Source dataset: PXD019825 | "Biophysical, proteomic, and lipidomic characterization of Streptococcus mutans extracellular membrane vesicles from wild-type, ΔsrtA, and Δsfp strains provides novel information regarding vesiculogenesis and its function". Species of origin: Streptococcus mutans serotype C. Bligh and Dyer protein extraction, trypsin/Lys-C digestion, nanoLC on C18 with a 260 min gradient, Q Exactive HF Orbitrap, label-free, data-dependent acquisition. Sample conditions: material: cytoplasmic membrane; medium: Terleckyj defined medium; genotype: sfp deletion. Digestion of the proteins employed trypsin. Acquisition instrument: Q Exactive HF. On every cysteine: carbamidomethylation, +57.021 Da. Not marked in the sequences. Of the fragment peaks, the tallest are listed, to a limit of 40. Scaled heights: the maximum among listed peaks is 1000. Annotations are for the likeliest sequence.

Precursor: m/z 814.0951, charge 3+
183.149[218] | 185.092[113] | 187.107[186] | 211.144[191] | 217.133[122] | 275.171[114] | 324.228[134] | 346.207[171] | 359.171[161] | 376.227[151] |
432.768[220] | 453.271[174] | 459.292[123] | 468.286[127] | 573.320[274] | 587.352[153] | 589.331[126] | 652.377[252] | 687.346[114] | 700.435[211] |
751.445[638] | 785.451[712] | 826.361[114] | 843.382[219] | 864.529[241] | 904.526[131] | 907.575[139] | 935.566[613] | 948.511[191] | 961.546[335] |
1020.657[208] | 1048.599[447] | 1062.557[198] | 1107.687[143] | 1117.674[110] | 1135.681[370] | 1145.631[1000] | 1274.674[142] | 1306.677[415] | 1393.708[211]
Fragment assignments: 275.171 is y(3)+ | 346.207 is y(4)+ | 459.292 is y(5)+ | 587.352 is y(6)+ | 700.435 is y(7)+ | 904.526 is y(9)+ | 961.546 is y(10)+ | 1145.631 is y(12)+ | 573.320 is y(12)++ | 1274.674 is y(13)+ | 187.107 is b(2)+ | 843.382 is b(8)+ | 826.361 is b(8)-NH3+ | 324.228 is internal PLL | 453.271 is internal PLLE
Likeliest peptide: SVLDENGQPLLEPSGGFLQIAGAK
ID confidence: 0.99
Alternative assignments: -
Calculated monoisotopic mass: 2439.2646 Da | Precursor mass error: -0.4 ppm | Explained intensity: 35% | Protein match: 5'-nucleotidase (SMU_1213c, Q8CVC5) | Position in protein: 515-538 | Taxon: Streptococcus mutans | Neutral mass: 2439.263 Da | Stretches of unproven order: S1-V2, L3-Q8, P9-L11, P13-S14, G16-F17, G22-K24
Likely co-fragmented peptide: REPVGLVLAISPFNYPVNLAGSK (3+), giving 589.331 is y(6)+ | 652.377 is b(6)+ | 751.445 is b(7)+ | 785.451 is y(8)+ | 864.529 is b(8)+ | 935.566 is b(9)+ | 948.511 is y(9)+ | 1062.557 is y(10)+ | 1135.681 is b(11)+ | 1306.677 is y(12)+ | 1393.708 is y(13)+